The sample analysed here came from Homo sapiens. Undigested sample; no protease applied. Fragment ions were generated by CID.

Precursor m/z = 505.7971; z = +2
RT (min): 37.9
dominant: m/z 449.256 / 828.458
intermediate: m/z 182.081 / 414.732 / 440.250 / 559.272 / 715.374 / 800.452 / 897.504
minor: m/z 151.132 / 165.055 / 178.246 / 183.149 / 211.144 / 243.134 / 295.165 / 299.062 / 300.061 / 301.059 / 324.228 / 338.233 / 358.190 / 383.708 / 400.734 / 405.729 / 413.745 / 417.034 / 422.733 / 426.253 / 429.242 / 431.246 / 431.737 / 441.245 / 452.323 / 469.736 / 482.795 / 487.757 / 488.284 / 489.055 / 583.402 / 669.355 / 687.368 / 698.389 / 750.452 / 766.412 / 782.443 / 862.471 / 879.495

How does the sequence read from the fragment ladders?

The 2+ precursor at m/z 505.7971 corresponds to a neutral mass of 1009.580 Da.

The y series goes from the C-terminus, and its starting value is water plus a proton (19.018):
y ion 559.272: +540.254 = a gap, not read here
y ion 687.368: +128.096 = K
y ion 800.452: +113.084 = L/I
y ion 897.504: +97.052 = P
From the last y ion to the intact peptide (MH+): 113.08 = L/I

Beginning at a proton (1.007), read the b ions from the N-terminus:
b2 211.144: +210.137 = a gap that could be L/I + P
b3 324.228: +113.084 = L/I
b4 452.323: +128.095 = K
b ion 750.452: +298.129 = a gap, not read here
b ion 879.495: +129.043 = E
MH+ - H2O - last b ion: 113.08 = L/I

Putting the steps together: LPLK<298.129>EL. This is not a full sequence. I and L are not distinguished.

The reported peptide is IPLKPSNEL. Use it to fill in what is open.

298.129 = PSN (calculated 298.128)
Its calculated mass is 1009.581 Da, and the precursor gives 1009.580.

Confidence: high, 99%
Fragment ions: {"y5": 559.272, "y6 +K": 687.368, "y7 +L": 800.452, "y7^2": 400.734, "y8 +P": 897.504, "y8^2": 449.256, "b2 +IP": 211.144, "b3 +L": 324.228, "b4 +K": 452.323, "b7 +PSN": 750.452, "b8 +E": 879.495, "b8^2": 440.250, "y2-H2O": 243.134, "y6-H2O": 669.355, "y7-H2O": 782.443, "b8-NH3": 862.471, "b8-H2O^2": 431.246, "b8-NH3^2": 431.737, "a2": 183.149}